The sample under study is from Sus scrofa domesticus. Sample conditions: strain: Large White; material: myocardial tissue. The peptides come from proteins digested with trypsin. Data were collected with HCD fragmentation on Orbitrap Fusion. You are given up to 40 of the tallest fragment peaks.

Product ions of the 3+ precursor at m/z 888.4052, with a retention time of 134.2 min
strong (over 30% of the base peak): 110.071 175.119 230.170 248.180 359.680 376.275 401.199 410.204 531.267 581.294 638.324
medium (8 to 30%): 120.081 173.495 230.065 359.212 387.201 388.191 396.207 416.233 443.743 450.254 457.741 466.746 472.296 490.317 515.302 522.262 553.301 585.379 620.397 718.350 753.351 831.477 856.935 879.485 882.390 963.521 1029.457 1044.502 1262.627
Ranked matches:
1. [TMT6plex]-YGMHTLEINAC[Carbamidomethyl]DFEDTAQYR | 0.99
Modifications: a TMT 6/10/11-plex tag on the N-terminus and carbamidomethylation on C11; Chemical formula: C112[13C]4H172N29[15N]O38S2; Precursor mass error: -2.1 ppm; Cleavages seen: 11 of 19
Fragment ions: [(175.119, "y1"), (638.324, "y5"), (753.351, "y6"), (882.390, "y7"), (1029.457, "y8"), (450.254, "b2"), (581.294, "b3"), (718.350, "b4"), (359.680, "b4^2"), (410.204, "b5^2"), (466.746, "b6^2"), (531.267, "b7^2"), (401.199, "b5-H2O^2"), (457.741, "b6-H2O^2"), (522.262, "b7-H2O^2"), (553.301, "a3"), (110.071, "H immonium"), (120.081, "F immonium"), (230.170, "tag ion")]